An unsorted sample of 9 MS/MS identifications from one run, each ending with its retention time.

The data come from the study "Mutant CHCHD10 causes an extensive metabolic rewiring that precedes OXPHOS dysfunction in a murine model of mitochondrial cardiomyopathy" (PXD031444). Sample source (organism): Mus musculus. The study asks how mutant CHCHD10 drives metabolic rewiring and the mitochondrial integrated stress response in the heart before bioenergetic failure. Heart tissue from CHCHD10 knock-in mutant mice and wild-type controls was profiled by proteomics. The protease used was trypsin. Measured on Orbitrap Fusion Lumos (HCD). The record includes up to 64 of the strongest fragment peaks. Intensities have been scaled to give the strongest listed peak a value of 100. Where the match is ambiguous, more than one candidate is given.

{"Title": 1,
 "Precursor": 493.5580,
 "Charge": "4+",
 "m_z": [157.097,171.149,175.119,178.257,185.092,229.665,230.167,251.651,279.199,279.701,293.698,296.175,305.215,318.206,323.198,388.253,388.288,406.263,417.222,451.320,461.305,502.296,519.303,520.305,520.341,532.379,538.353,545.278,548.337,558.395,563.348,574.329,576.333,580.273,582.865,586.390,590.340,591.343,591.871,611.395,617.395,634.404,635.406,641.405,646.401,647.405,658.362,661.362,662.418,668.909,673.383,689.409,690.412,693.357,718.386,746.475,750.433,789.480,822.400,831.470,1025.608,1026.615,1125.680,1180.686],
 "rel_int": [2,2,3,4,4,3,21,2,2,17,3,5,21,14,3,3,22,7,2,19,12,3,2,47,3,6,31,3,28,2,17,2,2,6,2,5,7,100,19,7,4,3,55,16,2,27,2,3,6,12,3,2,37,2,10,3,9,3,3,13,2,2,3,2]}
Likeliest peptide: [TMTpro]-TNAVVK[TMTpro]DPSK[TMTpro]
Conf.: 99%
Fragment assignments: [(451.320, "y1"), (538.353, "y2"), (635.406, "y3"), (318.206, "y3 2+"), (750.433, "y4"), (591.871, "y5 2+"), (641.405, "y6 2+"), (406.263, "b1"), (520.305, "b2"), (591.343, "b3"), (690.412, "b4"), (789.480, "b5"), (611.395, "b6 2+"), (668.909, "b7 2+"), (520.341, "y2-H2O"), (617.395, "y3-H2O"), (582.865, "y5-H2O 2+"), (502.296, "b2-H2O"), (673.383, "b4-NH3"), (563.348, "a3"), (662.418, "a4"), (157.097, "internal PS-CO"), (185.092, "internal PS"), (532.379, "internal VK[TMTpro]"), (548.337, "internal K[TMTpro]D"), (647.405, "internal VK[TMTpro]D"), (746.475, "internal VVK[TMTpro]D"), (305.215, "tag ion")]
RT (min): 31.7

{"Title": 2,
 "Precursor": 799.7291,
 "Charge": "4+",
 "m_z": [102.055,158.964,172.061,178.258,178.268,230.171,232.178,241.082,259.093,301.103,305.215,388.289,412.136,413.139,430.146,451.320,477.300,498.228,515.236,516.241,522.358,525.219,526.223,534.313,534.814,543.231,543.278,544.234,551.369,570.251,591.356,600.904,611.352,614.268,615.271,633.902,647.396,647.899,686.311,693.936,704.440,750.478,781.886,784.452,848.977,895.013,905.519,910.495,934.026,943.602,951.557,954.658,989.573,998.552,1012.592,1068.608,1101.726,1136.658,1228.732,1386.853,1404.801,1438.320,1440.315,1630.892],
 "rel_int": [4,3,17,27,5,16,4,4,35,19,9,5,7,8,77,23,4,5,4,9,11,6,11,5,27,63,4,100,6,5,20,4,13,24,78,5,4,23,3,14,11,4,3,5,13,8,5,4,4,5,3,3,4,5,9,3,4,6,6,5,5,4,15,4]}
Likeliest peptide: [TMTpro]-TK[TMTpro]DDIIIC[Carbamidomethyl]EIGEVFK[TMTpro]AK[TMTpro]
Conf.: 99%
Fragment assignments: [(451.320, "y1"), (522.358, "y2"), (954.658, "y3"), (1101.726, "y4"), (551.369, "y4 2+"), (600.904, "y5 2+"), (1386.853, "y7"), (693.936, "y7 2+"), (750.478, "y8 2+"), (895.013, "y10 2+"), (951.557, "y11 2+"), (477.300, "b3 2+"), (534.814, "b4 2+"), (591.356, "b5 2+"), (647.899, "b6 2+"), (704.440, "b7 2+"), (784.452, "b8 2+"), (848.977, "b9 2+"), (905.519, "b10 2+"), (934.026, "b11 2+"), (998.552, "b12 2+"), (102.055, "imm E"), (305.215, "tag ion")]
RT (min): 102.6

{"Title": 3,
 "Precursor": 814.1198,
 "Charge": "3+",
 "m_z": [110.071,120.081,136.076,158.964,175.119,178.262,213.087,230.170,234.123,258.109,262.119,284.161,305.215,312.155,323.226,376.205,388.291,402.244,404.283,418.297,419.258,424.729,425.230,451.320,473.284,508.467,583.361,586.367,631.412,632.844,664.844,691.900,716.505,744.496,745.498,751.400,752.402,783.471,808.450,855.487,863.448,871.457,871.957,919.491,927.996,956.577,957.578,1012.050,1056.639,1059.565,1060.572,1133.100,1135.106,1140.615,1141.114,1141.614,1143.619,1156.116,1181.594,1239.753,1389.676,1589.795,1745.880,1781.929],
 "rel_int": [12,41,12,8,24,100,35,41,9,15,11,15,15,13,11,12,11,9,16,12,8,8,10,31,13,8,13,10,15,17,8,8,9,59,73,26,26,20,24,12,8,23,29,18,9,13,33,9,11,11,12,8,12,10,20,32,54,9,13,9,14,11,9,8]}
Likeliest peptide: [TMTpro]-NK[TMTpro]SLNSEMDNILANLR
Conf.: 99%
Fragment assignments: [(175.119, "y1"), (402.244, "y3"), (473.284, "y4"), (586.367, "y5"), (1059.565, "y9"), (1389.676, "y12"), (1589.795, "y14"), (419.258, "b1"), (583.361, "b5 2+"), (871.457, "b10 2+"), (927.996, "b11 2+"), (919.491, "b11-NH3 2+"), (808.450, "precursor-NH3 3+"), (305.215, "tag ion"), (871.957, "b10 2+ iso1"), (1060.572, "y9 iso1")]
RT (min): 87.9

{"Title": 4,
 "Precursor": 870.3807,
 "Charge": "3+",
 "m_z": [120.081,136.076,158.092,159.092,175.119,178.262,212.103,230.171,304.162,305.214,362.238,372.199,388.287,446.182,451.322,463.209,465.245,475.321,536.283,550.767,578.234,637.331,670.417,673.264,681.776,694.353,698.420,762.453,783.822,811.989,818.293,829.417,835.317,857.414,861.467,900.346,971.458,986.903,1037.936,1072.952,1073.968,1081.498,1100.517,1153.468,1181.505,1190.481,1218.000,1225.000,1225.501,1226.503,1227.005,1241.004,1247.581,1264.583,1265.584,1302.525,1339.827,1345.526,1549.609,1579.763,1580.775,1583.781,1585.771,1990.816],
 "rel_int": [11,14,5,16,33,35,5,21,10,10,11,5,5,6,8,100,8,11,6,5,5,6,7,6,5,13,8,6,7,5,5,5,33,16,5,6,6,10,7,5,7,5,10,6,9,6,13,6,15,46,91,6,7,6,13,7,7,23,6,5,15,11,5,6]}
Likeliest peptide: [TMTpro]-C[Carbamidomethyl]ATGYWGFPNC[Carbamidomethyl]RPC[Carbamidomethyl]DC[Carbamidomethyl]GAR
Conf.: 99%
Fragment assignments: [(175.119, "y1"), (463.209, "y4"), (578.234, "y5"), (835.317, "y7"), (681.776, "y11 2+"), (783.822, "y13 2+"), (986.903, "y16 2+"), (1072.952, "y18 2+"), (465.245, "b1"), (536.283, "b2"), (637.331, "b3"), (694.353, "b4"), (857.414, "b5"), (1100.517, "b7"), (1247.581, "b8"), (1073.968, "b15 2+"), (1218.000, "b18 2+"), (158.092, "y1-NH3"), (446.182, "y4-NH3"), (818.293, "y7-NH3"), (1345.526, "y11-NH3"), (673.264, "y11-NH3 2+"), (1549.609, "y13-NH3"), (829.417, "a5"), (212.103, "internal PN"), (120.081, "imm F"), (136.076, "imm Y"), (159.092, "imm W"), (305.214, "tag ion")]
RT (min): 52.1

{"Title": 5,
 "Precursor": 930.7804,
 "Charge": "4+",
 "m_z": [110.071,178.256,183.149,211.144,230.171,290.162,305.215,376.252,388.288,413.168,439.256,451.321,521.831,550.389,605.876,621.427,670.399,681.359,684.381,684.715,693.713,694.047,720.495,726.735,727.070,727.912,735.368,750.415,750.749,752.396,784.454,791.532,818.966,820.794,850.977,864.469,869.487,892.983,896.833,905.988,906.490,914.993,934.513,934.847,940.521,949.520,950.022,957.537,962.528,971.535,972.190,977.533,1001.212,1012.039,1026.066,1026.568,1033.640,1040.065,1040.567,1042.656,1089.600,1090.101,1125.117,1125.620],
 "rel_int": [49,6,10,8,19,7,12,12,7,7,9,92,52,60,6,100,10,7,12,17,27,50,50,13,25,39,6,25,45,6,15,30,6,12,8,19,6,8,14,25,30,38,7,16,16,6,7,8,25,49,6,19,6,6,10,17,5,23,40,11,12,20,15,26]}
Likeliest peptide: [TMTpro]-ASFK[TMTpro]PAEDLC[Carbamidomethyl]TLHVAPILDNQAVAVK[TMTpro]
Conf.: 99%
Fragment assignments: [(451.321, "y1"), (550.389, "y2"), (621.427, "y3"), (720.495, "y4"), (791.532, "y5"), (1033.640, "y7"), (376.252, "b1"), (1042.656, "b4"), (521.831, "b4 2+"), (605.876, "b6 2+"), (670.399, "b7 2+"), (727.912, "b8 2+"), (784.454, "b9 2+"), (864.469, "b10 2+"), (914.993, "b11 2+"), (971.535, "b12 2+"), (1040.065, "b13 2+"), (693.713, "b13 3+"), (1089.600, "b14 2+"), (726.735, "b14 3+"), (1125.117, "b15 2+"), (750.415, "b15 3+"), (934.513, "b20 3+"), (905.988, "b11-H2O 2+"), (962.528, "b12-H2O 2+"), (183.149, "internal PI-CO"), (211.144, "internal PI"), (413.168, "internal PAED"), (439.256, "internal PILD"), (681.359, "internal PILDNQ"), (110.071, "imm H"), (305.215, "tag ion"), (694.047, "b13 3+ iso1"), (727.070, "b14 3+ iso1"), (750.749, "b15 3+ iso1"), (906.490, "b11-H2O 2+ iso1"), (934.847, "b20 3+ iso1"), (1040.567, "b13 2+ iso1"), (1090.101, "b14 2+ iso1"), (1125.620, "b15 2+ iso1")]
RT (min): 84.0

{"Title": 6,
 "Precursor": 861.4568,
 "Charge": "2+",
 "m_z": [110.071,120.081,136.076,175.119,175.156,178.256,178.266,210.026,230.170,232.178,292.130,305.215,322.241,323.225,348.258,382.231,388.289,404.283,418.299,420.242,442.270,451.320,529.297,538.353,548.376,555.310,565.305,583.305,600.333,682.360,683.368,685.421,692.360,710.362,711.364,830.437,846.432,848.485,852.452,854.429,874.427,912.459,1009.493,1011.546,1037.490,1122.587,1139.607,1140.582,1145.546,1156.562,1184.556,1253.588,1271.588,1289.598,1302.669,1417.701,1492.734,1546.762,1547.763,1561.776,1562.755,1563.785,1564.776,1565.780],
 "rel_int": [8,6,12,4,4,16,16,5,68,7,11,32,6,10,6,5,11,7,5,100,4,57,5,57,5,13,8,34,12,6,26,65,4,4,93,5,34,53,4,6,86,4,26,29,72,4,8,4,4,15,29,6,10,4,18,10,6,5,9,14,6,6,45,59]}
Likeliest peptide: [TMTpro]-DYQYYFSK[TMTpro]
Conf.: 99%
Fragment assignments: [(451.320, "y1"), (538.353, "y2"), (685.421, "y3"), (848.485, "y4"), (1011.546, "y5"), (1139.607, "y6"), (1302.669, "y7"), (420.242, "b1"), (583.305, "b2"), (711.364, "b3"), (874.427, "b4"), (1037.490, "b5"), (1184.556, "b6"), (1271.588, "b7"), (1122.587, "y6-NH3"), (1253.588, "b7-H2O"), (555.310, "a2"), (683.368, "a3"), (846.432, "a4"), (1009.493, "a5"), (1156.562, "a6"), (852.452, "precursor-H2O 2+"), (292.130, "internal YQ"), (120.081, "imm F"), (136.076, "imm Y"), (305.215, "tag ion")]
RT (min): 61.8

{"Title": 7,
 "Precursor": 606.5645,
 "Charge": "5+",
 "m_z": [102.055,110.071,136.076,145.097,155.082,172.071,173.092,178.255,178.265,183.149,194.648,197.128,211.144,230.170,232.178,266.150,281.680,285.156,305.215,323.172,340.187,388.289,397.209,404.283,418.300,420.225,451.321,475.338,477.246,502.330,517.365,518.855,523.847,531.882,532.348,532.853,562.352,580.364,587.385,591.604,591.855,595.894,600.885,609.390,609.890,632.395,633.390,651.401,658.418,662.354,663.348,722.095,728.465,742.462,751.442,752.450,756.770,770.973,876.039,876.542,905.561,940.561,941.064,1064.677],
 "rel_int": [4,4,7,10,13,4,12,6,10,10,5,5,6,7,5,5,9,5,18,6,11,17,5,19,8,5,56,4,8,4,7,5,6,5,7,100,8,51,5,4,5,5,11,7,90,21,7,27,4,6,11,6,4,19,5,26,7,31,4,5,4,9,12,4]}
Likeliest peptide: [TMTpro]-VLDK[TMTpro]PGPPAGPLEINGLTAEK[TMTpro]
Conf.: 99%
Fragment assignments: [(451.321, "y1"), (580.364, "y2"), (651.401, "y3"), (752.450, "y4"), (404.283, "b1"), (517.365, "b2"), (632.395, "b3"), (532.853, "b4 2+"), (609.890, "b6 2+"), (658.418, "b7 2+"), (742.462, "b9 2+"), (770.973, "b10 2+"), (876.039, "b12 2+"), (940.561, "b13 2+"), (562.352, "y2-H2O"), (281.680, "y2-H2O 2+"), (633.390, "y3-H2O"), (523.847, "b4-H2O 2+"), (600.885, "b6-H2O 2+"), (145.097, "internal TA-CO"), (155.082, "internal PG"), (172.071, "internal NG"), (173.092, "internal TA"), (183.149, "internal PL-CO"), (211.144, "internal PL"), (266.150, "internal PPA"), (285.156, "internal ING"), (323.172, "internal GPPA"), (340.187, "internal PLE"), (397.209, "internal GPLE"), (420.225, "internal PGPPA"), (477.246, "internal PGPPAG"), (587.385, "internal K[TMTpro]PG"), (102.055, "imm E"), (305.215, "tag ion"), (876.542, "b12 2+ iso1"), (941.064, "b13 2+ iso1")]
RT (min): 77.0

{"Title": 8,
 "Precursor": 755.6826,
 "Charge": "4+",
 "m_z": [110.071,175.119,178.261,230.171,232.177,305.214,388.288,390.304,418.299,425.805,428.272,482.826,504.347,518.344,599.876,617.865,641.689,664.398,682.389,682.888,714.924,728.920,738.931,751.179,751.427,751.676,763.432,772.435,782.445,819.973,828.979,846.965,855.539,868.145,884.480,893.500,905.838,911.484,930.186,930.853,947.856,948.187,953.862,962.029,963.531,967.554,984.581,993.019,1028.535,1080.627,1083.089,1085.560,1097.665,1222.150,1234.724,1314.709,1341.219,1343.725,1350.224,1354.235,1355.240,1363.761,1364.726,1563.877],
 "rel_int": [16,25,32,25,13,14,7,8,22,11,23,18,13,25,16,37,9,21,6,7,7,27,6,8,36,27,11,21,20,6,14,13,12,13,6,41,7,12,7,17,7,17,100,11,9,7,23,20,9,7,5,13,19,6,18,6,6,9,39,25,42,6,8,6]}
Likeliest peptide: [TMTpro]-LK[TMTpro]NAYEESLEHLETFK[TMTpro]R
Conf.: 99%
Fragment assignments: [(175.119, "y1"), (855.539, "y4"), (428.272, "y4 2+"), (984.581, "y5"), (1097.665, "y6"), (1234.724, "y7"), (617.865, "y7 2+"), (1363.761, "y8"), (682.389, "y8 2+"), (738.931, "y9 2+"), (1563.877, "y10"), (782.445, "y10 2+"), (846.965, "y11 2+"), (911.484, "y12 2+"), (993.019, "y13 2+"), (1028.535, "y14 2+"), (1085.560, "y15 2+"), (868.145, "y16 3+"), (418.299, "b1"), (425.805, "b2 2+"), (482.826, "b3 2+"), (518.344, "b4 2+"), (599.876, "b5 2+"), (664.398, "b6 2+"), (728.920, "b7 2+"), (772.435, "b8 2+"), (828.979, "b9 2+"), (893.500, "b10 2+"), (962.029, "b11 2+"), (641.689, "b11 3+"), (1083.089, "b13 2+"), (967.554, "y5-NH3"), (763.432, "b8-H2O 2+"), (819.973, "b9-H2O 2+"), (390.304, "a1"), (751.179, "precursor-H2O 4+"), (751.427, "precursor-NH3 4+"), (110.071, "imm H"), (305.214, "tag ion"), (682.888, "y8 2+ iso1"), (751.676, "precursor-NH3 4+ iso1")]
RT (min): 75.3

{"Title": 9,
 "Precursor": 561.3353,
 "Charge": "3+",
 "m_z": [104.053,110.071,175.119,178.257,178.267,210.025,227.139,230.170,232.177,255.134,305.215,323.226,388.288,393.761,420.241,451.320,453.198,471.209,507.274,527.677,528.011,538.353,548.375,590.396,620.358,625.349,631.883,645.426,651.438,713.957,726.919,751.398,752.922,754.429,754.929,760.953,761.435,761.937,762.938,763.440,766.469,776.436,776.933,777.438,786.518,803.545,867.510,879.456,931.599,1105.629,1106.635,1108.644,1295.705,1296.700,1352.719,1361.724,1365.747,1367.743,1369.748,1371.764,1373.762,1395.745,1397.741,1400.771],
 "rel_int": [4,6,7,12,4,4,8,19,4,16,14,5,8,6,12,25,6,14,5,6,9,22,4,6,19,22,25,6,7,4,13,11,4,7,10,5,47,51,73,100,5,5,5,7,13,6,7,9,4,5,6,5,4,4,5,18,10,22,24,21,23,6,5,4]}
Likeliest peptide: [TMTpro]-DSLMQPVRK[TMTpro]
Conf.: 99%
Fragment assignments: [(451.320, "y1"), (803.545, "y4"), (931.599, "y5"), (631.883, "y8 2+"), (420.241, "b1"), (507.274, "b2"), (620.358, "b3"), (751.398, "b4"), (879.456, "b5"), (590.396, "y2-NH3"), (786.518, "y4-NH3"), (393.761, "y4-NH3 2+"), (104.053, "imm M"), (305.215, "tag ion")]
RT (min): 39.4